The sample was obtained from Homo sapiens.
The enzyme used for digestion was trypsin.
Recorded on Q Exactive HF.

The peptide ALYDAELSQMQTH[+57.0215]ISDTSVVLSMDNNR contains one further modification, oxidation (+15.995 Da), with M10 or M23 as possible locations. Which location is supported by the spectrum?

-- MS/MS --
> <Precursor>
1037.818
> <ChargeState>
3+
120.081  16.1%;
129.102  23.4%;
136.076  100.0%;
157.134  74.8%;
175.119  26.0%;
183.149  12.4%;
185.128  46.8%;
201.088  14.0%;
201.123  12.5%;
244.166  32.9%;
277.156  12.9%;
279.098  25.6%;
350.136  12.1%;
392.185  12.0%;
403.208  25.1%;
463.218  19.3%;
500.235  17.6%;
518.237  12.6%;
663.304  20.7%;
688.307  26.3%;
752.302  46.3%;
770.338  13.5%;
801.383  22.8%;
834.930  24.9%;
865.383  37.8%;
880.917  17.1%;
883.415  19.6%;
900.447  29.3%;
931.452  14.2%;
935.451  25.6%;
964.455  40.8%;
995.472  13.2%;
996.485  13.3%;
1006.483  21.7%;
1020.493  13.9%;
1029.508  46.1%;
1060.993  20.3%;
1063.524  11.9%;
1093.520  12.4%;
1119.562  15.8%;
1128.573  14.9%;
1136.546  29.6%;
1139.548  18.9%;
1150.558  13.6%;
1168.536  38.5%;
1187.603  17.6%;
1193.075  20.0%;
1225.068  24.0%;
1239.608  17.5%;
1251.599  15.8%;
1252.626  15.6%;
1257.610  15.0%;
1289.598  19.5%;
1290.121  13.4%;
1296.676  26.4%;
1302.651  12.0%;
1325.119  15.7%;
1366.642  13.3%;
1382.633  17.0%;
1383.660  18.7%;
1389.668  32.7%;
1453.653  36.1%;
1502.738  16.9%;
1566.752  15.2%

M23 is the site: ALYDAELSQMQTH[+57.0215]ISDTSVVLSM[+15.9949]DNNR. y6 at 752.302, y7 at 865.383 and y8 at 964.455: consistent with M23, not with M10.

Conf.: probable
Explained peaks:
y1 +R	175.119
y3 +NN	403.208
y4 +D	518.237
y6 +SM[+15.9949]	752.302
y7 +L	865.383
y8 +V	964.455
y9 +V	1063.524
y10 +S	1150.558
y11 +T	1251.599
y12 +D	1366.642
y13 +S	1453.653
y14 +I	1566.752
y15 2+ +H[+57.0215]	880.917
y16 2+ +T	931.452
y17 2+ +Q	995.472
y18 2+ +M	1060.993
y20 2+ +SQ	1168.536
y21 2+ +L	1225.068
y22 2+ +E	1289.598
y23 2+ +A	1325.119
y24 2+ +D	1382.633
b2 +AL	185.128
b4 +YD	463.218
b6 +AE	663.304
y6-CH4SO	688.307
y7-CH4SO	801.383
y11-CH4SO	1187.603
y13-CH4SO	1389.668
y20-CH4SO 2+	1136.546
y21-CH4SO 2+	1193.075
y22-CH4SO 2+	1257.610
a2	157.134
int AE	201.088
int LS	201.123
int LY	277.156
int YD	279.098
int YDA	350.136
int LYD	392.185
Imm-Y	136.076